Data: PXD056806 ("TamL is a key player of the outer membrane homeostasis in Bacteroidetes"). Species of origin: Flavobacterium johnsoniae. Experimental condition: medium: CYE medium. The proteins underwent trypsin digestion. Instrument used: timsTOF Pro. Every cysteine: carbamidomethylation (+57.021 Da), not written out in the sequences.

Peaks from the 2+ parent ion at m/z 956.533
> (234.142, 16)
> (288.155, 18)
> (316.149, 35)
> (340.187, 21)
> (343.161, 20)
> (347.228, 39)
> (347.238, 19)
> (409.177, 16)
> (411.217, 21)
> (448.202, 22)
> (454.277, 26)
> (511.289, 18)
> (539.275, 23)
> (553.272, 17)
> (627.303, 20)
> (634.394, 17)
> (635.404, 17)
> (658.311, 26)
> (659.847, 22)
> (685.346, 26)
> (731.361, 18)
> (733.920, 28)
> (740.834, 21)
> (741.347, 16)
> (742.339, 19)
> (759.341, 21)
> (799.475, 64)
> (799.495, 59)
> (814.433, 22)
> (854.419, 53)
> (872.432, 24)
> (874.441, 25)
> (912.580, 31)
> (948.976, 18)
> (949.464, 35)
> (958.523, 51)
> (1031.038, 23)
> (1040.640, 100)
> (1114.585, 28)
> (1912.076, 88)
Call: DSILNDTIQLPEIIISK [confident]
Molecular formula: C85H146N20O29; Bond coverage: 8 of 16; Measured neutral mass: 1911.051 Da; Order taken from the database: D1-I3, L4-D6, P11-I14, S16-K17
Marked peaks:
> (234.142, 16) [y2]
> (288.155, 18) [a3]
> (316.149, 35) [b3]
> (340.187, 21) [int(LPE)]
> (343.161, 20) [int(LND)]
> (347.228, 39) [y3]
> (347.238, 19) [?]
> (409.177, 16) [?]
> (411.217, 21) [b4-18]
> (448.202, 22) [?]
> (454.277, 26) [?]
> (511.289, 18) [?]
> (539.275, 23) [?]
> (553.272, 17) [?]
> (627.303, 20) [?]
> (634.394, 17) [?]
> (635.404, 17) [?]
> (658.311, 26) [b6]
> (659.847, 22) [?]
> (685.346, 26) [?]
> (731.361, 18) [?]
> (733.920, 28) [y13-17^2+]
> (740.834, 21) [?]
> (741.347, 16) [b7-18]
> (742.339, 19) [b7-17]
> (759.341, 21) [b7]
> (799.475, 64) [?]
> (799.495, 59) [y7]
> (814.433, 22) [?]
> (854.419, 53) [b8-18]
> (872.432, 24) [b8]
> (874.441, 25) [?]
> (912.580, 31) [y8]
> (948.976, 18) [?]
> (949.464, 35) [?]
> (958.523, 51) [?]
> (1031.038, 23) [?]
> (1040.640, 100) [y9]
> (1114.585, 28) [?]
> (1912.076, 88) [?]